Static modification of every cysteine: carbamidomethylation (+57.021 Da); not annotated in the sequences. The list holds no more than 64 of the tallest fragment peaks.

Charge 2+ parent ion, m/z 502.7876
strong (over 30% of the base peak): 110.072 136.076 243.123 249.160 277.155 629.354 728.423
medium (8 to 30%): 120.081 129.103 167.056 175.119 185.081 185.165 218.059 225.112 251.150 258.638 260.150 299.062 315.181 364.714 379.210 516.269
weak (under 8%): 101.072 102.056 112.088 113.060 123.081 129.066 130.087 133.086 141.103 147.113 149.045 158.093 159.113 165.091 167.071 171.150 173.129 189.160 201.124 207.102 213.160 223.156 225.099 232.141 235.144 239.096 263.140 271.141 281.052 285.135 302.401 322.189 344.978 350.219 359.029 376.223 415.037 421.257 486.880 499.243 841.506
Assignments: y_1 +R at 175.119, y_2 +G at 232.141, y_3 +F at 379.210, y_4 +H at 516.269, y_4++ at 258.638, y_5 +L at 629.354, y_5++ at 315.181, y_6 +V at 728.423, y_6++ at 364.714, y_7 +I at 841.506, y_7++ at 421.257, b_2 +YI at 277.155, b_3 +V at 376.223, y_1-NH3 at 158.093, y_4-NH3 at 499.243, a_2 at 249.160, internal IV-CO at 185.165, internal IV at 213.160, internal LH-CO at 223.156, internal LH at 251.150, internal HF at 285.135, internal VLH at 350.219, immonium H at 110.072, immonium R-NH3 at 112.088, immonium F at 120.081, immonium Y at 136.076
Best hit: YIVLHFGR [99%]
PTMs: none; Formula: C49H73N13O10; Monoisotopic mass: 1003.5603 Da; Bonds covered: 7 of 7; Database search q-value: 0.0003; From protein: Serine/threonine-protein kinase ATR (ATR, Q13535); Species: Homo sapiens; Neutral mass: 1003.561 Da

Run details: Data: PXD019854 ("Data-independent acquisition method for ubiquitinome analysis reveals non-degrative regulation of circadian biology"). The sample comes from Homo sapiens. Recorded for this sample: strain: U2OS; material: cells; treatment: MG132 (proteasome inhibitor); dose: 10 µM; time: 4 h; medium: DMEM with 10% fetal bovine serum; extract: diGly (K-ε-GG) antibody enrichment; fraction: pool P2. The proteins underwent trypsin digestion. Recorded with HCD fragmentation (instrument: Q Exactive).